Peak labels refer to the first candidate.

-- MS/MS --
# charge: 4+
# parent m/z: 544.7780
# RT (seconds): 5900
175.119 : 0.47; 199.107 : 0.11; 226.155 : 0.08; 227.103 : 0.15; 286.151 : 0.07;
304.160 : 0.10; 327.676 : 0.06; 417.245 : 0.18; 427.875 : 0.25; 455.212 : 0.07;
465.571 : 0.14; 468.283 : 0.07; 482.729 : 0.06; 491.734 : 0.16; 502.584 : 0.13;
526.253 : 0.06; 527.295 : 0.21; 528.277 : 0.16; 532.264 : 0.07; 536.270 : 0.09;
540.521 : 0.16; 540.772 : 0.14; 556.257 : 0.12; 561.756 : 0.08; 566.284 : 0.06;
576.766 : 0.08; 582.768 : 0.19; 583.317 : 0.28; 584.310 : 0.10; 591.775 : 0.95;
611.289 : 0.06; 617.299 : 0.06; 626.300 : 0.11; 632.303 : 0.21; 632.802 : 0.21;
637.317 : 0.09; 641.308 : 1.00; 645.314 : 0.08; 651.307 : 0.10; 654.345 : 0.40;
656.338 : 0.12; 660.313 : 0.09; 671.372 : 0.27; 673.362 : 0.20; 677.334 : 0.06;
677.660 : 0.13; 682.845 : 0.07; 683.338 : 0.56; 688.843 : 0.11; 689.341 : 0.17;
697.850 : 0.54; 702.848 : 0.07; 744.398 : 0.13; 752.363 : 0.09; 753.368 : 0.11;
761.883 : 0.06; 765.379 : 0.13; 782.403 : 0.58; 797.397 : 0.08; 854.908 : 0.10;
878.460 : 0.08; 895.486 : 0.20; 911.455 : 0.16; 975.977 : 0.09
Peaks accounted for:
mz,ion
175.12,y1
304.16,y2
417.25,y3
673.36,y5
744.40,y6
556.26,y9 2+
591.78,y10 2+
641.31,y11 2+
697.85,y12 2+
761.88,y13 2+
797.40,y14 2+
854.91,y15 2+
911.46,y16 2+
975.98,y17 2+
226.16,b2
468.28,b4
654.35,b6
327.68,b6 2+
782.40,b7
895.49,b8
660.31,b12 2+
286.15,y2-H2O
527.30,y4-H2O
528.28,y4-NH3
656.34,y5-NH3
582.77,y10-H2O 2+
632.30,y11-H2O 2+
632.80,y11-NH3 2+
688.84,y12-H2O 2+
689.34,y12-NH3 2+
753.37,y13-NH3 2+
566.28,b5-NH3
637.32,b6-NH3
765.38,b7-NH3
878.46,b8-NH3
651.31,b12-H2O 2+
540.52,precursor-NH3 4+
199.11,int. PE-CO
227.10,int. PE
455.21,int. PELD
526.25,int. PELDA
540.77,precursor-NH3 4+ M+1
Rank 1: KPELDAQLVAESIAQQLER with a calcium ion in place of two protons (+37.947 Da) (unlocalised)
Probability: 0.90
Other possibilities: none found

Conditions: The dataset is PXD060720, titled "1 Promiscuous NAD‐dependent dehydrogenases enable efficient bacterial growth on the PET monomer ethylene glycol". Sample from Paracoccus denitrificans SD1. Conditions of this sample: material: cells. Proteolysis was carried out with trypsin. Fragmentation: HCD; instrument: Orbitrap Exploris 480.